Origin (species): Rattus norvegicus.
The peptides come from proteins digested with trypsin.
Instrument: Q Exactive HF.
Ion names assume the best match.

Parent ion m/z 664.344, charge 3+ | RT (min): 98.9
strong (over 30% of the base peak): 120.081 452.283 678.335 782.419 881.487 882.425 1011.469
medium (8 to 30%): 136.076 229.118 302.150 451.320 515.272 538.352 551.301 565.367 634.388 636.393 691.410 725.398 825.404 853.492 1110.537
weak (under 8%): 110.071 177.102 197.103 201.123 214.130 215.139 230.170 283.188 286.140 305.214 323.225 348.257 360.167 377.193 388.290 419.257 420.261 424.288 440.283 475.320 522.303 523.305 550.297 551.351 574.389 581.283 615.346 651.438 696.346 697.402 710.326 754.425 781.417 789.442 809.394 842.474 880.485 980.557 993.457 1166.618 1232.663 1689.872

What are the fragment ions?
302.150 y2 +PW | 515.272 y4 +GR | 678.335 y5 +Y | 825.404 y6 +F | 882.425 y7 +G | 1011.469 y8 +E | 1110.537 y9 +V | 452.283 b1 +[+304.2071]-F | 565.367 b2 +L | 725.398 b3 +C[+57.0215] | 782.419 b4 +G | 881.487 b5 +V | 980.557 b6 +V | 1166.618 b8 +EG | 1689.872 b12 | 993.457 y8-H2O | 424.288 a1 | 697.402 a3 | 754.425 a4 | 853.492 a5 | 201.123 int(VE-CO) | 214.130 int(GR) | 229.118 int(VE) | 286.140 int(VEG) | 377.193 int(YGR) | 120.081 immonium F | 136.076 immonium Y | 305.214 cleaved tag

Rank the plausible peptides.
[+304.2071]-FLC[+57.0215]GVVEGFYGRPW [99%]

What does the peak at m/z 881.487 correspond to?
Ion b5 is the peak at m/z 881.487: the first 5 residues (FLCGV), charge 1+.

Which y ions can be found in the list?
y2, y4, y5, y6, y7, y8 and y9.

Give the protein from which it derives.
Protein O-GlcNAcase (Oga, Q8VIJ5), residues 60 to 73.

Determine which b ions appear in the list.
b1, b2, b3, b4, b5, b6, b8 and b12.